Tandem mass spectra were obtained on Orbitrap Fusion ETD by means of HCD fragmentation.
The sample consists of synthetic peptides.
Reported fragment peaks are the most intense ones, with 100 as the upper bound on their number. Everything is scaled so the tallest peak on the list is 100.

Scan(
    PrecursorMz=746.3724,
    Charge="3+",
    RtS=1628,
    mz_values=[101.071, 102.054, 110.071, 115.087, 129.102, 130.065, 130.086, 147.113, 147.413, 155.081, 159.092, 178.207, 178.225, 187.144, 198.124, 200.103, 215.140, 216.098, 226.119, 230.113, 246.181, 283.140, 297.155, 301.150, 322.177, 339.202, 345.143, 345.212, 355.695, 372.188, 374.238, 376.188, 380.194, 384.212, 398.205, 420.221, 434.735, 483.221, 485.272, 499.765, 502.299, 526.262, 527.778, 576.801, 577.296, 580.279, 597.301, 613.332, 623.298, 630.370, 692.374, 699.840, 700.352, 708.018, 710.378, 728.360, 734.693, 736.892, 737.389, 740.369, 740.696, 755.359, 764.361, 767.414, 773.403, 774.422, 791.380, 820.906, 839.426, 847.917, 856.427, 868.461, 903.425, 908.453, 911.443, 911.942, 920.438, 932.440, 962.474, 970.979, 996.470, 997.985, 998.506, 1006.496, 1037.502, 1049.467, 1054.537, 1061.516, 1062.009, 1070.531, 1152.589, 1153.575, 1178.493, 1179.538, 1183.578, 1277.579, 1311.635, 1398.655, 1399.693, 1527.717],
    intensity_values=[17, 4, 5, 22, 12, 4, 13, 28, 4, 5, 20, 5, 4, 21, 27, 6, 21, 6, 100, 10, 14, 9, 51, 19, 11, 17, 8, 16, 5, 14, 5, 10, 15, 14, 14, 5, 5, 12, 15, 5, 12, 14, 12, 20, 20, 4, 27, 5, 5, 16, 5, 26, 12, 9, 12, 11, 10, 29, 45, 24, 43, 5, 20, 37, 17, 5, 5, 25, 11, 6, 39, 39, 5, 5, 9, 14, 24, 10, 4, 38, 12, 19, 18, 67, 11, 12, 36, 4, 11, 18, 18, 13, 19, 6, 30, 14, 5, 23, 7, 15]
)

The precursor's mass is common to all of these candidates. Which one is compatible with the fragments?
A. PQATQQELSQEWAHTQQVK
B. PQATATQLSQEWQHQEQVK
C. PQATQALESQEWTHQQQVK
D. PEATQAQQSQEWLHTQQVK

C, namely PQATQALESQEWTHQQQVK. Totals of matched b and y ions: 15 for A, 12 for B, 30 for C and 8 for D.

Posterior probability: 0.99
Fragment matches: {"immonium Q": 101.071, "immonium E": 102.054, "immonium H": 110.071, "y1-H2O": 129.102, "y1-NH3": 130.086, "y1": 147.113, "immonium W": 159.092, "a2": 198.124, "int QA": 200.103, "int SQ": 216.098, "b2": 226.119, "int TQ": 230.113, "y2": 246.181, "int QAT-H2O": 283.140, "b3": 297.155, "int QAT": 301.150, "int ESQ": 345.143, "int ATQA": 372.188, "y3": 374.238, "b4-H2O": 380.194, "y6++": 384.212, "b4": 398.205, "y7++": 434.735, "y4-NH3": 485.272, "y4": 502.299, "b5": 526.262, "y8++": 527.778, "b6-NH3": 580.279, "b6": 597.301, "y5-NH3": 613.332, "b7-H2O": 692.374, "y11++": 699.840, "y11++ iso1": 700.352, "b7": 710.378, "parent-H2O+++": 740.369, "parent-NH3+++": 740.696, "y12-H2O++": 755.359, "y12++": 764.361, "y6": 767.414, "y13++": 820.906, "b8": 839.426, "y14-NH3++": 847.917, "y14++": 856.427, "y7": 868.461, "b9-H2O": 908.453, "y15-H2O++": 911.443, "y15-NH3++": 911.942, "y15++": 920.438, "b16++": 932.440, "y16-NH3++": 962.474, "y16++": 970.979, "b17++": 996.470, "y17-NH3++": 997.985, "y17++": 1006.496, "b10-NH3": 1037.502, "y18-H2O++": 1061.516, "y18-NH3++": 1062.009, "y18++": 1070.531, "b11": 1183.578, "y10": 1311.635, "y11": 1398.655, "y12": 1527.717}